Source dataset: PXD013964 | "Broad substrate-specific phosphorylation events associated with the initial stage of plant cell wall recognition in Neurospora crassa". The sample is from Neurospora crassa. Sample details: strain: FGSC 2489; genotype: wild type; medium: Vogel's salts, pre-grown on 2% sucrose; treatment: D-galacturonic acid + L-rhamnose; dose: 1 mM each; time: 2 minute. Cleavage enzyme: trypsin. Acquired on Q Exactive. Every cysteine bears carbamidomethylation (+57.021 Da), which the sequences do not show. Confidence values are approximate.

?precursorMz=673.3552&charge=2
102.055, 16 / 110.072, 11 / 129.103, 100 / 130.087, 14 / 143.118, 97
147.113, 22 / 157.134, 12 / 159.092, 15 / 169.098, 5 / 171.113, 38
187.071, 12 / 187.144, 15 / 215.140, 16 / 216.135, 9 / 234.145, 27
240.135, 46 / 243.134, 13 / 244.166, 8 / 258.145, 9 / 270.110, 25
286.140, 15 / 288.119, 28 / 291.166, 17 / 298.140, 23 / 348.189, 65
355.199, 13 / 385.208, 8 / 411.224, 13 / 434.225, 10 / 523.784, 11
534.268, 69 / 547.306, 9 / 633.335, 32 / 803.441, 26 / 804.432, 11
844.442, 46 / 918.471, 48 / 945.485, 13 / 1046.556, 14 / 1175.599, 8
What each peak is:
147.113,y1
234.145,y2
291.166,y3
348.189,y4
534.268,y5
633.335,y6
803.441,y8
918.471,y9
1046.556,y10
523.784,y10²⁺
1175.599,y11
171.113,b2
129.103,y1-H2O
130.087,y1-NH3
216.135,y2-H2O
411.224,b4-NH3
143.118,a2
215.140,int. IE-CO
240.135,int. EK-H2O
243.134,int. IE
258.145,int. EK
286.140,int. DGL
385.208,int. DGLV
102.055,imm. E
159.092,imm. W
Matches:
1) GIEKDGLVWGGSK	99%
Modifications: none | Elemental formula: C60H96N16O19 | Monoisotopic mass: 1344.7038 Da | Mass error: -5.9 ppm | Matched intensity: 76% | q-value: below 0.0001 | Protein: Elongation factor 1-beta (NCU06035, Q7S4F0) | Neutral mass: 1344.696 Da | Order taken from the database: G1-I2, G6-L7